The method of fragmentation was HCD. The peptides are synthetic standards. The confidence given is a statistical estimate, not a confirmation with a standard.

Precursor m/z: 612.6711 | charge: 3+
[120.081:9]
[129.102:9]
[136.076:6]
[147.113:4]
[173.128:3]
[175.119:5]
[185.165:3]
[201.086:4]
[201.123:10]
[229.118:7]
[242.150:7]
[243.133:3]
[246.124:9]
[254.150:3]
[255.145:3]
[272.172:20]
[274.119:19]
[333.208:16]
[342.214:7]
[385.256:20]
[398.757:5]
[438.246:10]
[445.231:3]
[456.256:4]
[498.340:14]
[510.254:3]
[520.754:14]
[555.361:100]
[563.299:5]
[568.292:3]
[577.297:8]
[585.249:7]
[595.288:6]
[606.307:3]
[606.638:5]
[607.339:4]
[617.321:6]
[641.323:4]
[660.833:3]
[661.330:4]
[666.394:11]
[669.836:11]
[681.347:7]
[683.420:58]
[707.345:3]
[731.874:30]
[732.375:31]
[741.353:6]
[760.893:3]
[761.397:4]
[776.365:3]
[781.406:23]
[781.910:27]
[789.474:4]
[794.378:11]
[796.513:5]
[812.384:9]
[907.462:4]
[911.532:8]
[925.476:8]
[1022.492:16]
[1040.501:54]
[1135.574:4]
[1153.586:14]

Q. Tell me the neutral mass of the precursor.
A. Neutral mass: 1834.991 Da; formula: (m/z − 1.00728) × 3.

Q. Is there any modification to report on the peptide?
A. Nope.

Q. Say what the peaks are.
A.
- y1, 175.119
- y2, 272.172
- y3, 385.256
- y4, 498.340
- y5, 555.361
- y6, 683.420
- y6^2+, 342.214
- y7^2+, 398.757
- y8, 911.532
- b2, 201.086
- b4, 456.256
- b8, 812.384
- b9, 925.476
- b10, 1040.501
- b10^2+, 520.754
- b11, 1153.586
- b11^2+, 577.297
- b12^2+, 641.323
- b13^2+, 669.836
- y2-17, 255.145
- y6-17, 666.394
- b4-18, 438.246
- b7-18, 707.345
- b8-18, 794.378
- b9-18, 907.462
- b10-18, 1022.492
- b11-18, 1135.574
- b11-18^2+, 568.292
- b13-18^2+, 660.833
- int(SL-28), 173.128
- int(SL), 201.123
- int(LD), 229.118
- int(IQ), 242.150
- int(PDGSLD), 585.249
- b13-18^2+ 13C, 661.330

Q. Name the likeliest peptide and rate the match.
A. EAVRPDGSLDIQGILPR
ID confidence: confident

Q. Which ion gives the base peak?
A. At m/z 555.361 the ion is y5, which denotes the last 5 residues (GILPR), charge 1+.